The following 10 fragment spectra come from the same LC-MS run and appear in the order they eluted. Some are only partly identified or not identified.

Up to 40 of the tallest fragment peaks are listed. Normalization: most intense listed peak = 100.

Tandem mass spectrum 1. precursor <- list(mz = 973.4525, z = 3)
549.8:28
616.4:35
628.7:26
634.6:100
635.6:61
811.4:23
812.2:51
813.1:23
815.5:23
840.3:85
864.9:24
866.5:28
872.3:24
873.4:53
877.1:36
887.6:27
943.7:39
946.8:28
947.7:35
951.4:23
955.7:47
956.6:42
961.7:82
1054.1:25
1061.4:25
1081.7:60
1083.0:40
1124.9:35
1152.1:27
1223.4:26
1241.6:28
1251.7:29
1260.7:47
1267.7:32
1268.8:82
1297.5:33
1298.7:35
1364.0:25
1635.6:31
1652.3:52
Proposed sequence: GPTGSP(+15.99)GTSGPP(+15.99)GSAGPP(+15.99)GSP(+15.99)GPQGSTGPQGIR
How sure: 25%
Peaks accounted for:
815.5 y8
872.3 y9
549.8 y11 2+
1267.7 y13
634.6 y13 2+
811.4 y17 2+
840.3 y18 2+
947.7 y21 2+
1124.9 y25 2+
1297.5 b16
866.5 y19-H2O 2+
951.4 b23-H2O 2+ or b23-NH3 2+
1364.0 b32-H2O 2+ or b32-NH3 2+

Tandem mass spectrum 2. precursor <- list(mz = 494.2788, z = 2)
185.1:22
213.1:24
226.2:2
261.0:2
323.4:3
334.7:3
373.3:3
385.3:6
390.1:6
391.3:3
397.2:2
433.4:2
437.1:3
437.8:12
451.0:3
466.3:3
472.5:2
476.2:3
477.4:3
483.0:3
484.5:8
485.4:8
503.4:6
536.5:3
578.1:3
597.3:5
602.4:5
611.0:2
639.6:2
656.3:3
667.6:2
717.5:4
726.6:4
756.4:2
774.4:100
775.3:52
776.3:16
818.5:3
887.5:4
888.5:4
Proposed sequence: VIGDVLENK as its M+1 isotope
How sure: 99%
Modifications: none | Bond coverage: 7 of 8
Peaks accounted for:
261.0 y2
390.1 y3
503.4 y4
602.4 y5
717.5 y6
774.4 y7
887.5 y8
213.1 b2
385.3 b4
484.5 b5
597.3 b6
726.6 b7
373.3 y3-NH3
756.4 y7-H2O
466.3 b5-H2O
185.1 a2
775.3 y7 isotope

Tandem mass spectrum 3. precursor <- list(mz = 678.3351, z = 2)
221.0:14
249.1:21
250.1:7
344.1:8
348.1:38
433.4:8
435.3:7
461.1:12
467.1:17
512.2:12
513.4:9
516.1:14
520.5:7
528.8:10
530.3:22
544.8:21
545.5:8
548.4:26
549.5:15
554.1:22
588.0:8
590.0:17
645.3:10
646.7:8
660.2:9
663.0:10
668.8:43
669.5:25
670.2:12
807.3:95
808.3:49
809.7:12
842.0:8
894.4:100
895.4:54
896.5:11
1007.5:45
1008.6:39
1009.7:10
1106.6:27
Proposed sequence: TFVLSPDFDASR as its M+1 isotope
How sure: 90%
Modifications: none | Bond coverage: 5 of 11
Peaks accounted for:
807.3 y7
894.4 y8
1007.5 y9
1106.6 y10
554.1 y10 2+
249.1 b2
348.1 b3
461.1 b4
548.4 b5
645.3 b6
530.3 b5-H2O
221.0 a2
433.4 a4
520.5 a5
668.8 precursor-H2O 2+
808.3 y7 isotope
895.4 y8 isotope

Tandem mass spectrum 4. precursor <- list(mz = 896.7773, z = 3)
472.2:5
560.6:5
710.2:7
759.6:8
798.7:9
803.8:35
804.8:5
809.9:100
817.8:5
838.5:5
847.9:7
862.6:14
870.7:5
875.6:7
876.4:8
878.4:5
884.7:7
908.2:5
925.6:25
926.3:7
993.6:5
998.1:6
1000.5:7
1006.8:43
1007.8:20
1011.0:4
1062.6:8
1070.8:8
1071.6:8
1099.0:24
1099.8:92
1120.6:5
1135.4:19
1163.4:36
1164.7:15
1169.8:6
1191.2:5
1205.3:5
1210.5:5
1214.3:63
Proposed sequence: FLTGAGQYTDDVVQ(+0.98)AHQSYAVFLR as its M+1 isotope
How sure: 45%
Lower-ranked matches: FLTGAGQYTDDVVQAHQSYAVFLR as its M+2 isotope - 20%; FLTGAGQYTDDVVQAHQ(+0.98)SYAVFLR as its M+1 isotope - 10%
Deamidation and a 13C precursor both add about 1 Da.
Peaks accounted for for the first candidate:
1120.6 y9
759.6 y13 2+
925.6 y16 2+
1006.8 y17 2+
1070.8 y18 2+
1099.8 y19 2+
1135.4 y20 2+
1163.4 y21 2+
1214.3 y22 2+
809.9 y22 3+
998.1 y17-H2O 2+
472.2 b5-H2O

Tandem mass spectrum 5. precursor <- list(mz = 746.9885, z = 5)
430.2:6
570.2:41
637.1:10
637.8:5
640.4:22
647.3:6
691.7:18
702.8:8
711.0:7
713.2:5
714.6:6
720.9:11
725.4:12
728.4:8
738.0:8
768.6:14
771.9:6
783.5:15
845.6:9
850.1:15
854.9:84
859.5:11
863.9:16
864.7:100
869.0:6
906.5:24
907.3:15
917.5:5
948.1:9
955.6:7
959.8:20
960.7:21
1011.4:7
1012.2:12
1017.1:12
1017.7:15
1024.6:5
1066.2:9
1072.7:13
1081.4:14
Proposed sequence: YLGPEVPREDLIWQDPLPTATHKPTEADIADLK as its M+2 isotope
How sure: 60%
Peaks accounted for:
1072.7 y10
854.9 y16 2+
570.2 y16 3+
959.8 y18 2+
640.4 y18 3+
1017.1 y19 2+
1081.4 y20 2+
906.5 b15 2+
1011.4 b17 2+
845.6 y16-H2O 2+
728.4 y7-NH3 or a7

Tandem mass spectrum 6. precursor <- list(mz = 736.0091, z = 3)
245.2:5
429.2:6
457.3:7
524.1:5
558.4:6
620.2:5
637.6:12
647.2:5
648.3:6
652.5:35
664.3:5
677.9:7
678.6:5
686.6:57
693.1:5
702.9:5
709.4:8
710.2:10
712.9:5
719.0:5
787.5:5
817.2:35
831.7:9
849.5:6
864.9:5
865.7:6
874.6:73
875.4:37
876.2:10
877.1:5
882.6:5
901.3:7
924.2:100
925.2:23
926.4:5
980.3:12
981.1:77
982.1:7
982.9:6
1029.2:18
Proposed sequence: FPIVSIEDGMHESDWAGWK as its M+2 isotope
How sure: 99%
Modifications: none | Bond coverage: 8 of 18
Peaks accounted for:
849.5 y7
558.4 y9 2+
652.5 y11 2+
710.2 y12 2+
874.6 y15 2+
924.2 y16 2+
980.3 y17 2+
1029.2 y18 2+
686.6 y18 3+
245.2 b2
457.3 b4
901.3 b8
678.6 b12 2+

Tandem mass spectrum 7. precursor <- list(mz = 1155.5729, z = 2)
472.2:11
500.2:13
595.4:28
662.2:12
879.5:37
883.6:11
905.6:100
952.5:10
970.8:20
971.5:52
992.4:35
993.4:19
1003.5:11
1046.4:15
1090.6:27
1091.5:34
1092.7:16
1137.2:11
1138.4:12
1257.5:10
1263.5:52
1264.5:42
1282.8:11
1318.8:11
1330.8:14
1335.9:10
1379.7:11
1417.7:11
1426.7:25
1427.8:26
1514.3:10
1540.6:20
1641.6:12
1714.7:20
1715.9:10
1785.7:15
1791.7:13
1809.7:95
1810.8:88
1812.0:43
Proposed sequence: ILAAMPATNYN(+0.98)GVIGNIAFDDK as its M+1 isotope
How sure: 90%
Modifications: deamidation on N11 | Bond coverage: 11 of 21
Peaks accounted for:
879.5 y8
992.4 y9
1091.5 y10
1263.5 y12
1426.7 y13
1540.6 y14
1641.6 y15
1809.7 y17
905.6 y17 2+
971.5 y18 2+
500.2 b5
883.6 b9
1046.4 b10
1714.7 b17
1785.7 b18
1791.7 y17-H2O
472.2 a5
993.4 y9 isotope
1092.7 y10 isotope
1264.5 y12 isotope
1427.8 y13 isotope
1715.9 b17 isotope
1810.8 y17 isotope

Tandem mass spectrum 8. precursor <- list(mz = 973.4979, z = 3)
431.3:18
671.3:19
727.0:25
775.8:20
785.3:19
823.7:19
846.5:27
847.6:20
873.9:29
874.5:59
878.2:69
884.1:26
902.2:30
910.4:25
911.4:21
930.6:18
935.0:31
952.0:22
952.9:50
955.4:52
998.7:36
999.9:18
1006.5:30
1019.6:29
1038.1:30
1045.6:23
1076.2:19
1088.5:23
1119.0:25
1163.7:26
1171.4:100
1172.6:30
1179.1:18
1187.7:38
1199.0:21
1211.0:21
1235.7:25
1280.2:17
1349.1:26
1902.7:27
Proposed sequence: TIVMVWDGLRPDSVNATDTPNLYALR as its M+1 isotope
How sure: 70%
Peaks accounted for:
846.5 y7
1163.7 y10
873.9 y16 2+
1902.7 y17
952.0 y17 2+
1187.7 y21 2+
1171.4 b10
785.3 b14 2+
878.2 b16 2+
1199.0 b22 2+
1280.2 b23 2+
930.6 y8-NH3
727.0 b13-H2O 2+
1076.2 b20-H2O 2+
902.2 b8 or y24 3+
1172.6 b10 isotope

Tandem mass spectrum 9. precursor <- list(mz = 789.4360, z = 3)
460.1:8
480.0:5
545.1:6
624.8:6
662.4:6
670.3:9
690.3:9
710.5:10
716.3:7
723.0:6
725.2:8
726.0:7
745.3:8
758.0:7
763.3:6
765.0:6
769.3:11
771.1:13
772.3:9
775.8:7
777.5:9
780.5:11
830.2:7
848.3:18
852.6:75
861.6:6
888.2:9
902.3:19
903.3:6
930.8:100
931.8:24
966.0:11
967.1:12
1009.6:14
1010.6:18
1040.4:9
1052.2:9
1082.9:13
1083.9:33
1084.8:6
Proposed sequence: VTFSAGVPTVWLGLLQHVQANK as its M+1 isotope
How sure: 90%
Modifications: none | Bond coverage: 7 of 21
Peaks accounted for:
460.1 y4
852.6 y15 2+
902.3 y16 2+
930.8 y17 2+
966.0 y18 2+
1009.6 y19 2+
1082.9 y20 2+
662.4 b7

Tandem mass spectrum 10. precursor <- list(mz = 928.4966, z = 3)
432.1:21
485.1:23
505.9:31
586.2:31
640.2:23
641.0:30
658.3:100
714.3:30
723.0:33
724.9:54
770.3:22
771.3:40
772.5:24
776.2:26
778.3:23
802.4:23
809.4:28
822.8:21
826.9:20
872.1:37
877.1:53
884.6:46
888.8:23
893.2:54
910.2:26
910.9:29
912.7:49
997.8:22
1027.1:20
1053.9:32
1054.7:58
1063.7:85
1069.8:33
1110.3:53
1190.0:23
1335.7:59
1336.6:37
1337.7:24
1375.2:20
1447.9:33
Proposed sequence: TIREDVPTEFFPAPLAGGLIPWIDK as its M+1 isotope
How sure: 90%
Modifications: none | Bond coverage: 7 of 24
Peaks accounted for:
658.3 y5
771.3 y6
884.6 y7
1069.8 y10
1447.9 y14
714.3 b6
1335.7 b11
893.2 b16 2+
997.8 b19-H2O 2+
640.2 y12 2+ or y5-H2O
888.8 y24-H2O 3+ or y24-NH3 3+
912.7 b8 or b17-H2O 2+
1336.6 b11 isotope

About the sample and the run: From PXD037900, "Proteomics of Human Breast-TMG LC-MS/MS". The study characterises the proteome of decellularized normal human breast tissue extracellular matrix and the tissue matrix gel hydrogel derived from it, to check that the hydrogel preserves native matrix proteins, especially collagens. Breast tissue from two mastectomy patients was decellularized, freeze-dried and analysed by LC-MS/MS. These runs cover the decellularized matrix samples. Triton X-100 decellularization, freeze-drying; urea/ProteaseMAX solubilization, DTT/chloroacetamide, trypsin/LysC digestion, C18 SPE cleanup; nanoLC (PepMap C18) on LTQ-Orbitrap Elite, data-dependent MS/MS. Sample details: organism: Homo sapiens; material: decellularized breast tissue extracellular matrix; method: nanoLC-MS/MS, LTQ-Orbitrap Elite. Peptides were produced with trypsin as the protease. The technique used to fragment the peptides was CID. Expect fragment mass errors of up to 0.5 m/z.